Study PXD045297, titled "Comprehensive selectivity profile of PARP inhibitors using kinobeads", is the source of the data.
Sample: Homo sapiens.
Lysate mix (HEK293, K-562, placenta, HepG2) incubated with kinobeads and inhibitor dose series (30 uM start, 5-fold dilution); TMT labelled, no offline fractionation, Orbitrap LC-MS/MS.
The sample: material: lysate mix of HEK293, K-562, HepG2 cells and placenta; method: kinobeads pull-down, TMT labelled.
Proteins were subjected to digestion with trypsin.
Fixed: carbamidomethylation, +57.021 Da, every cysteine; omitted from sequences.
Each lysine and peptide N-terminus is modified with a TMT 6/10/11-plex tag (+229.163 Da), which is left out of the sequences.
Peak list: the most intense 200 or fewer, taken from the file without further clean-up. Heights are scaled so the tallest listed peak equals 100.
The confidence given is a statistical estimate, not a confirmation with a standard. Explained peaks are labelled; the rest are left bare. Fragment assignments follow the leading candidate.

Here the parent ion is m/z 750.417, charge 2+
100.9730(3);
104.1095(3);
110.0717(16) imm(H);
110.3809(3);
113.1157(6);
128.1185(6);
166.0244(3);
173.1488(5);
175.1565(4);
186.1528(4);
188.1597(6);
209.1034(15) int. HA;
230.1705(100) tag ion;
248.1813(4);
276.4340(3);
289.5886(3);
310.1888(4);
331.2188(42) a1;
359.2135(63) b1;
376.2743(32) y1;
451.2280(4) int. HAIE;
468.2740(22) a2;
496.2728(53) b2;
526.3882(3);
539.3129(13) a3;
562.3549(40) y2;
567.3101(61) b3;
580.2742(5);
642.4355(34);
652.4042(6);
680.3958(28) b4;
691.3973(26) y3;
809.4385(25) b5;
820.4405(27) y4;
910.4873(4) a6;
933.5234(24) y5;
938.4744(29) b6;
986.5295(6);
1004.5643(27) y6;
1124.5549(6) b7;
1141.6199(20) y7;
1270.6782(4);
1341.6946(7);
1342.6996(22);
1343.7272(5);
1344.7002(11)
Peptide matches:
- EHAIEEWK 0.99
Modifications: only the fixed ones
Calculated mass: 1498.8186 Da
Observed mass: 1498.819 Da
Stretches of unproven order: none